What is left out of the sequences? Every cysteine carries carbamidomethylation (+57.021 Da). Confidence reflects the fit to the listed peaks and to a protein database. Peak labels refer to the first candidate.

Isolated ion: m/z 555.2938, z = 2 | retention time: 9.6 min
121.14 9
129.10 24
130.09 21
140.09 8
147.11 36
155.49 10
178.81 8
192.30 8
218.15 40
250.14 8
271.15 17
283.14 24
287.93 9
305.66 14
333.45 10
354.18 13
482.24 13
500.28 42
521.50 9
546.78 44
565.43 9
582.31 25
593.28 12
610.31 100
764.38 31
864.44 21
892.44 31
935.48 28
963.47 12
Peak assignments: 129.10 = y1-H2O+ | 130.09 = y1-NH3+ | 147.11 = y1+ | 218.15 = y2+ | 271.15 = b2+ | 283.14 = QPG internal | 305.66 = b5++ | 354.18 = b6++ | 482.24 = b4+ | 500.28 = y5+ | 546.78 = prec-NH3++ | 582.31 = a5+ | 593.28 = b5-NH3+ | 610.31 = b5+ | 764.38 = b7+ | 864.44 = a8+ | 892.44 = b8+ | 935.48 = a9+ | 963.47 = b9+
Likeliest peptide: RNPNQPGQAK (prob. 0.99)
Modified residues: none
Monoisotopic mass: 1108.5738 Da
Mass error: -0.6 ppm
Backbone bonds with an ion: 7 of 9
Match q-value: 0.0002
Source protein: Zinc finger MYM-type protein 3 isoform X1 (LOC113499467, A0A7E5W553)
Location: 1577-1586
Neutral mass: 1108.573 Da

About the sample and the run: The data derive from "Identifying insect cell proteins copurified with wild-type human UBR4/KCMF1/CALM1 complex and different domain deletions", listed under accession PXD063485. Species: Trichoplusia ni. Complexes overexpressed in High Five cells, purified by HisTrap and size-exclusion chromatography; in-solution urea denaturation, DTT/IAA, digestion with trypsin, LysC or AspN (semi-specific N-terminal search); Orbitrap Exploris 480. Conditions of this sample: strain: High Five cells; material: purified recombinant human UBR4/KCMF1/CALM1 complex with copurified insect proteins; extract: HisTrap affinity and size-exclusion purification. The protease used was trypsin. Instrument: Orbitrap Exploris 480, HCD.